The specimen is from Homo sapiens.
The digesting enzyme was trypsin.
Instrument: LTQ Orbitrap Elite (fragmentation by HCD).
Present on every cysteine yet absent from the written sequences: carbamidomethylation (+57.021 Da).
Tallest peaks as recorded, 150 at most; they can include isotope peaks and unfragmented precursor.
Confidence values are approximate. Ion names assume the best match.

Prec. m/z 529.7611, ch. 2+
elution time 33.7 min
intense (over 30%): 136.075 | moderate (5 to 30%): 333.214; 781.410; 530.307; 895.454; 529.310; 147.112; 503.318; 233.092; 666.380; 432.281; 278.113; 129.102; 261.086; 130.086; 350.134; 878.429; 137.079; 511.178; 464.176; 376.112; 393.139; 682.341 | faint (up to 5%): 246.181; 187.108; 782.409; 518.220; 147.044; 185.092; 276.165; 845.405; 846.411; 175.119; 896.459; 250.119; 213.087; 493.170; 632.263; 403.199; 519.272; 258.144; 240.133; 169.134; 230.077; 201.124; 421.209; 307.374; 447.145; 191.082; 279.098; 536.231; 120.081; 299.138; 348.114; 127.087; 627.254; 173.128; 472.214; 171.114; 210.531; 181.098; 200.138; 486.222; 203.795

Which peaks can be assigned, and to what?
147.112: y1 +K | 246.181: y2 +V | 333.214: y3 +S | 432.281: y4 +V | 503.318: y5 +A | 666.380: y6 +Y | 781.410: y7 +D | 895.454: y8 +N | 278.113: b2 +YN | 393.139: b3 +D | 129.102: y1-H2O | 130.086: y1-NH3 | 878.429: y8-NH3 | 261.086: b2-NH3 | 376.112: b3-NH3 | 250.119: a2 | 171.114: internal AV | 187.108: internal VS | 230.077: internal ND | 240.133: internal AVS-H2O | 258.144: internal AVS | 279.098: internal DY | 350.134: internal DYA | 421.209: internal YAVS | 464.176: internal NDYA | 136.075: immonium Y | 137.079: immonium Y 13C | 782.409: y7 13C | 896.459: y8 13C

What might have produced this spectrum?
#1 YNDYAVSVK, probability 99%

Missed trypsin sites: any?
Missed sites: 0.